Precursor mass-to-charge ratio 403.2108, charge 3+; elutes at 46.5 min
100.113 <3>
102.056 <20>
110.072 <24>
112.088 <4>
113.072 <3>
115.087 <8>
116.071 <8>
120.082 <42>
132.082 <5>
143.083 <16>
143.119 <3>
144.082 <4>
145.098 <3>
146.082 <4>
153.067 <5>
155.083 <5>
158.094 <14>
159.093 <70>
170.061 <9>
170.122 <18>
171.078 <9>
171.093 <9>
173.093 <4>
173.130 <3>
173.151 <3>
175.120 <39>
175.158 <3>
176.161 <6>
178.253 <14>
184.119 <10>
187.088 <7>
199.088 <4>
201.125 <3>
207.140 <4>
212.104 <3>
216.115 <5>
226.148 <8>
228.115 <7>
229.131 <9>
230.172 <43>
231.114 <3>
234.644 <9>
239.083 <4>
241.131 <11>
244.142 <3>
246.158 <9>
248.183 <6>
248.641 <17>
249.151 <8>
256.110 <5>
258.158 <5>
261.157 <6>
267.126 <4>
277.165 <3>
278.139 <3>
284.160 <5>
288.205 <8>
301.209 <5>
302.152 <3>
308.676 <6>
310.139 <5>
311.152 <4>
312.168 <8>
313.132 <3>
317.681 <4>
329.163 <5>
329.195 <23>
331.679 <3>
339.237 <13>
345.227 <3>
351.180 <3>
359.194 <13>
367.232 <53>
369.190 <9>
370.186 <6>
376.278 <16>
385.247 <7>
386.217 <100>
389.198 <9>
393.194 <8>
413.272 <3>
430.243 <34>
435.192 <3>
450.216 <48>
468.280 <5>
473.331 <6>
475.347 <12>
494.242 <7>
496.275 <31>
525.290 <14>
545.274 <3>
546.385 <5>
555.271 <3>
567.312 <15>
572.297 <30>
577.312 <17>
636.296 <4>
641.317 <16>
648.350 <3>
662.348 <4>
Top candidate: (tmt)-HEAFTAM(ox)R (0.95)
Calculated mass: 1206.6018 Da | Mass error: +7.2 ppm | Explained intensity: 40% | Backbone bonds with an ion: 6 of 7 | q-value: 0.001 | From protein: Translation initiation factor IF-2 (infB, Q24UI6) | Residues: 530-537 | Protein's organism: Desulfitobacterium hafniense | Observed mass: 1206.611 Da | Peptide ends: one end was not made by the enzyme | Residues whose order the peaks leave open: A6-M7
Identified fragments:
175.120 y1
393.194 y3
494.242 y4
641.317 y5
367.232 b1
184.119 b1²⁺
496.275 b2
248.641 b2²⁺
567.312 b3
284.160 b3²⁺
158.094 y1-NH3
258.158 y2-CH4SO
153.067 y2-NH3²⁺
329.195 y3-CH4SO
430.243 y4-CH4SO
577.312 y5-CH4SO
648.350 y6-CH4SO
339.237 a1
468.280 a2
102.056 imm. E
110.072 imm. H
112.088 imm. R-NH3
120.082 imm. F
230.172 whole tag

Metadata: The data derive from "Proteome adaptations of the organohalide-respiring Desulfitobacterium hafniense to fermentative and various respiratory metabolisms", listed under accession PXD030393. Sample: Desulfitobacterium hafniense DCB-2. Experimental condition: strain: DCB-2; material: cells; extract: OFF-Gel peptide fraction; fraction: 09. Cleavage enzyme: trypsin. Peptides were fragmented with HCD and the spectra were recorded on Orbitrap Fusion Lumos.